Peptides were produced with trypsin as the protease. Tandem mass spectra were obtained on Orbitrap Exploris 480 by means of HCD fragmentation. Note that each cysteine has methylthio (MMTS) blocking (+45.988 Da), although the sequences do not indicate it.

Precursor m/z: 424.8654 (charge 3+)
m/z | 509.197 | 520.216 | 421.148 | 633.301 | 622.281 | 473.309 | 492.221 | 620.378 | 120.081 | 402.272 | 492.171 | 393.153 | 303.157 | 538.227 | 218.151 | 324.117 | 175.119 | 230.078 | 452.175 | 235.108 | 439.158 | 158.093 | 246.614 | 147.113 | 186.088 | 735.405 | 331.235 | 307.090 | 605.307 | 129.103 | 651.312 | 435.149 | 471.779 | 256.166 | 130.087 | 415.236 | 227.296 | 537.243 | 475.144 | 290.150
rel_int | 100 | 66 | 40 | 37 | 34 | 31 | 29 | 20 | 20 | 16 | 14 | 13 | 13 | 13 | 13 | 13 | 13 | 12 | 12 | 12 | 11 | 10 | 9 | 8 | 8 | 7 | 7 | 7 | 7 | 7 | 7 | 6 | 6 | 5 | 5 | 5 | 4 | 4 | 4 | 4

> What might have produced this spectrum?
EGDHVIIGQCR
Estimated probability: 99%
Not ruled out: none

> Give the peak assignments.
y1-NH3 158.093 | y1 175.119 | internal-GQ 186.088 | y2-NH3 307.090 | y2 324.117 | b4-H2O 421.148 | y3-NH3 435.149 | b4 439.158 | y3 452.175 | y4-NH3 492.171 | y4 509.197 | b5-H2O 520.216 | b5 538.227 | y5 622.281 | b6-H2O 633.301 | b6 651.312